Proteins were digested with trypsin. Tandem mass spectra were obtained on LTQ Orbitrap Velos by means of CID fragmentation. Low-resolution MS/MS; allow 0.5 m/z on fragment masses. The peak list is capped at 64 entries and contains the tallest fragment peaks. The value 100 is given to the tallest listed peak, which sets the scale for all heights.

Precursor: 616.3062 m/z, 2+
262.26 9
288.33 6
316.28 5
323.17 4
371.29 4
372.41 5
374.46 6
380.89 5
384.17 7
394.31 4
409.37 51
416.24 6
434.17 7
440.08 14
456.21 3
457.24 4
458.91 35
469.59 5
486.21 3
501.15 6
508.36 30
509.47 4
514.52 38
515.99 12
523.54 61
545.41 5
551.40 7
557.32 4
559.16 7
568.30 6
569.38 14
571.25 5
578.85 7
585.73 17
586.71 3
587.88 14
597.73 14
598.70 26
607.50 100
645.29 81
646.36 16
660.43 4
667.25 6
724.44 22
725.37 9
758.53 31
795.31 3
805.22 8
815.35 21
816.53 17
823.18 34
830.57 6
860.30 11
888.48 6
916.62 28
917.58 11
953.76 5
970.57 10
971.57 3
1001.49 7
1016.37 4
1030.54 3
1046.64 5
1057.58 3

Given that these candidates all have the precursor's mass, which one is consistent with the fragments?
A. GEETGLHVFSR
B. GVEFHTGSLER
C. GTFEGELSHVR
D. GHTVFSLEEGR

Select A (GEETGLHVFSR). Count the b and y ions that match: 17 for A, 3 for B, 2 for C and 4 for D.

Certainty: confident
Peak labels: y2 262.26, y3 409.37, y4 508.36, y5 645.29, y6 758.53, y8 916.62, y8++ 458.91, y9++ 523.54, y10++ 587.88, b3 316.28, b7 724.44, b9 970.57, b10 1057.58, y9-H2O++ 514.52, b5-H2O 456.21, b6-H2O 569.38, a3 288.33, parent-H2O++ 607.50, y4 13C 509.47, y5 13C 646.36, b7 13C 725.37, y8 13C 917.58, b9 13C 971.57